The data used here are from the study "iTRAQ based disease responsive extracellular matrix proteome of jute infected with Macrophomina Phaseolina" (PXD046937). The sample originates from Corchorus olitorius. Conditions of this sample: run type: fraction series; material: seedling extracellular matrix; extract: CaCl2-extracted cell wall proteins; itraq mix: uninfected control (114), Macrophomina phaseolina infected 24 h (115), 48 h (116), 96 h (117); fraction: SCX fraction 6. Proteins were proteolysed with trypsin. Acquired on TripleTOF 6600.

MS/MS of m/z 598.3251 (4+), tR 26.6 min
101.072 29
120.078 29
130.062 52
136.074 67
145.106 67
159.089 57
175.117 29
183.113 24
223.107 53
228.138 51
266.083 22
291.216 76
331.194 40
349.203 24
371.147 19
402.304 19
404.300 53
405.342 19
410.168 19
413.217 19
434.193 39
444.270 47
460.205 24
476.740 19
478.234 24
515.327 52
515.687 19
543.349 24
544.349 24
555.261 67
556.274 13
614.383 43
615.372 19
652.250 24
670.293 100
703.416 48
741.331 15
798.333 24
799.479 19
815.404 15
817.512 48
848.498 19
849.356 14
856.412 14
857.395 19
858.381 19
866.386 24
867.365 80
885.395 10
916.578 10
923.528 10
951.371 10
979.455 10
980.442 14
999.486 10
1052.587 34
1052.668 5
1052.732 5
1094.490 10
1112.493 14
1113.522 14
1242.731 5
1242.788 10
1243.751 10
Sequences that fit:
1. [+144.1021]-HSADDAGSIGGISYVLGNQIK[+144.1021], probability 0.90
Modified residues: an iTRAQ 4-plex tag on the N-terminus and an iTRAQ 4-plex tag on K21 | Calculated monoisotopic mass: 2389.2481 Da | Backbone bonds with an ion: 9 of 20 | Source protein: 23 kDa jasmonate-induced protein-like protein (COLO4_10462, A0A1R3K8F3) | Species: Corchorus olitorius | Residues the ladder does not order: H1-D4, I9-G11, I12-L16, G17-Q19
Fragment assignments: 101.072 -> Q immonium, 136.074 -> Y immonium, 145.106 -> intact tag, 228.138 -> int IGG, 291.216 -> y1, 404.300 -> y2, 413.217 -> int LGNQ, 434.193 -> b8-H2O++, 515.327 -> y3-NH3, 555.261 -> b4, 670.293 -> b5, 703.416 -> y5, 741.331 -> b6, 798.333 -> b7, 799.479 -> y6-NH3, 857.395 -> a8, 867.365 -> b8-H2O, 885.395 -> b8, 980.442 -> b9-H2O, 1094.490 -> b11-H2O, 1112.493 -> b11